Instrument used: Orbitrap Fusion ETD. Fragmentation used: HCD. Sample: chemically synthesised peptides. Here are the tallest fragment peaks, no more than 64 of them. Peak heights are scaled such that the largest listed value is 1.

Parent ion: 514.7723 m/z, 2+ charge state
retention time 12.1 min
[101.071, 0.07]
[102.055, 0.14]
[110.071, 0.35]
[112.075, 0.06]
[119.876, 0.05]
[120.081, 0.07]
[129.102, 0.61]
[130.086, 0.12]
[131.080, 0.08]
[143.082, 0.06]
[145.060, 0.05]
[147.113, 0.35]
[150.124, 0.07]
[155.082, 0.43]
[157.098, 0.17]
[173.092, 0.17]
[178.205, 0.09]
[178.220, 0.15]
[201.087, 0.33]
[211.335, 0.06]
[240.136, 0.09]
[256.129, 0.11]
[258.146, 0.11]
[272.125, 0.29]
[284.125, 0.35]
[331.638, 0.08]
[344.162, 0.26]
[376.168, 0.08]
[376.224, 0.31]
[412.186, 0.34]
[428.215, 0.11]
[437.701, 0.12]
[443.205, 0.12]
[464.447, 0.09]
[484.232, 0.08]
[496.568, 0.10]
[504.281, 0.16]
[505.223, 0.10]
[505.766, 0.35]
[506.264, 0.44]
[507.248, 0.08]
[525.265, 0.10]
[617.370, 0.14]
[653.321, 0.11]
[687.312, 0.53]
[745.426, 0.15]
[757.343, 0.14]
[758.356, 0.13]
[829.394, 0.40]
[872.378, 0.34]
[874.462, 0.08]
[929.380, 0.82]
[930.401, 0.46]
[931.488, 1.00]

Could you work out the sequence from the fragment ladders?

A neutral mass of 1027.530 Da follows from the precursor at m/z 514.7723 with charge 2+.

y series, reading in from the C-terminus, initial value water plus a proton (19.018):
y1 147.113: +128.095 = K
y3 376.224: +229.111 = a gap (could be Q + T, in either order)
y4 504.281: +128.057 = Q
y5 617.370: +113.089 = L/I
y6 745.426: +128.056 = Q
y7 874.462: +129.036 = E
y8 931.488: +57.026 = G
Whole peptide (MH+) minus the last y ion: 97.05 = P

Start at 1.007 (a proton) and follow the b series from the N-terminus:
b2 155.082: +154.075 = a gap (could be G + P, in either order)
b3 284.125: +129.043 = E
b4 412.186: +128.061 = Q
b5 525.265: +113.079 = L/I
b6 653.321: +128.056 = Q
Mass difference, last b ion to MH+ minus H2O: 357.21 = a stretch of undetermined residues

These singly charged ions give only part of the sequence: PGEQLQ[gap 229.111]K. L = Leu or Ile.

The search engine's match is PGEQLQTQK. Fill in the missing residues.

229.111 Da is TQ, whose residues add up to 229.106.
Total: 1027.530 Da calculated, 1027.530 Da from the precursor.

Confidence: 0.99
Assignments: 101.071: Imm-Q | 102.055: Imm-E | 129.102: y1-H2O | 130.086: y1-NH3 | 147.113: y1 | 155.082: b2 | 256.129: a3 | 258.146: y2-NH3 | 284.125: b3 | 376.224: y3 | 412.186: b4 | 428.215: internal GEQL | 504.281: y4 | 505.766: parent-H2O²⁺ | 506.264: parent-NH3²⁺ | 507.248: b5-H2O | 525.265: b5 | 617.370: y5 | 653.321: b6 | 745.426: y6 | 874.462: y7 | 931.488: y8